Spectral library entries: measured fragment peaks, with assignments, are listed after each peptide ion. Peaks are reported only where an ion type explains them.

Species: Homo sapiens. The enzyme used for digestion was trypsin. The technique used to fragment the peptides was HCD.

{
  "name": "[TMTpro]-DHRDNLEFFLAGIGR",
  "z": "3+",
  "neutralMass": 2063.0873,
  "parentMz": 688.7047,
  "productMz": [110.071,112.087,120.081,158.092,175.119,215.114,232.140,294.167,402.245,406.206,420.243,463.227,473.282,586.366,592.803,666.337,733.434,739.871,796.414,814.422,822.932,860.442,880.502,1009.545,1122.630,1236.671,1351.698],
  "relInt": [19,5,15,8,18,7,5,4,7,4,36,8,10,9,8,10,10,13,6,9,100,5,19,11,6,11,14],
  "ion": ["Imm-H","Imm-R-NH3","Imm-F","y1-NH3","y1","y2-NH3","y2","int HR","y4","b4-NH3^2","b1","b5-NH3^2","y5","y6","b7^2","b8^2","y7","b9^2","b10^2","y14-NH3^2","y14^2","b12^2","y8","y9","y10","y11","y12"]
}
Assignment confidence: 0.99

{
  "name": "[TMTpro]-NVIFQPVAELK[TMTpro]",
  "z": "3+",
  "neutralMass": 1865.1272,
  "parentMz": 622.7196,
  "productMz": [120.080,169.133,173.091,197.128,201.086,268.165,276.133,305.214,397.207,419.257,451.320,480.805,490.331,518.325,564.403,603.414,631.408,675.434,693.446,746.472,750.482,764.482,778.477,863.550,878.540,906.535,960.602],
  "relInt": [71,44,3,22,5,13,17,5,7,26,48,2,15,88,34,8,100,5,23,2,7,45,43,7,8,46,18],
  "ion": ["Imm-F","int PV-CO","int AE-CO","int PV","int AE","int PVA","int FQ","intact tag","int PVAE","b1","y1","y6^2","a2","b2","y2","a3","b3","y3-H2O","y3","y4-H2O","a4","y4","b4","y5","a5","b5","y6"]
}
Assignment confidence: 0.99

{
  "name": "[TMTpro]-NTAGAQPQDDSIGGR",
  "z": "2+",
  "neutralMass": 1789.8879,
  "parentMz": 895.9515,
  "productMz": [158.092,175.118,272.135,402.246,419.258,489.276,520.304,591.340,604.303,648.364,719.400,847.458,944.440,1200.550],
  "relInt": [9,12,12,13,21,100,23,12,62,15,30,37,32,13],
  "ion": ["y1-NH3","y1","y3-NH3","y4","b1","y5","b2","b3","y6","b4","b5","b6","y9","y12"]
}
Assignment confidence: 0.99

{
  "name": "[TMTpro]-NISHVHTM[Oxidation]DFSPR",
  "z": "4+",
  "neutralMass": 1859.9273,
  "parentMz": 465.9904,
  "productMz": [110.071,120.081,175.119,209.140,225.098,237.135,255.145,272.172,305.215,324.167,359.204,378.721,391.265,419.259,496.784,506.272,532.344,619.376,621.298,704.334,756.432,805.386,855.497,942.443,1006.444],
  "relInt": [100,24,24,13,15,14,13,16,22,9,24,10,7,63,6,29,18,13,17,10,9,11,8,17,6],
  "ion": ["Imm-H","Imm-F","y1","int HV-CO","int SH","int HV","y2-NH3","y2","intact tag","int SHV","y3","b4^2","a1","b1","b6^2","y4","b2","b3","y5","y6-CH4SO","b4","y7-CH4SO","b5","y8-CH4SO","y8"]
}
Assignment confidence: 0.99

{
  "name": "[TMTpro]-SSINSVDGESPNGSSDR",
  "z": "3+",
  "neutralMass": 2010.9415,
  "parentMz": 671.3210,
  "productMz": [175.119,184.071,187.071,202.082,212.103,302.098,366.667,392.247,461.269,464.209,479.279,521.231,564.368,574.351,592.362,618.245,635.273,706.405,715.304,732.325,765.442,775.427,793.437,802.334,819.357,892.506,948.398,987.407,1005.419,1007.534,1102.438,1120.447],
  "relInt": [64,24,9,9,10,9,22,17,17,8,79,23,19,10,100,9,26,71,12,98,10,54,57,9,66,12,15,9,51,9,10,71],
  "ion": ["y1","int NS-H2O","int GE","int NS","int PN","int DGE","y7^2","b1","b2-H2O","y4","b2","y5","a3","b3-H2O","b3","y6-NH3","y6","b4","y7-NH3","y7","a5","b5-H2O","b5","y8-NH3","y8","b6","y9","y10-H2O","y10","b7","y11-H2O","y11"]
}
Assignment confidence: 0.99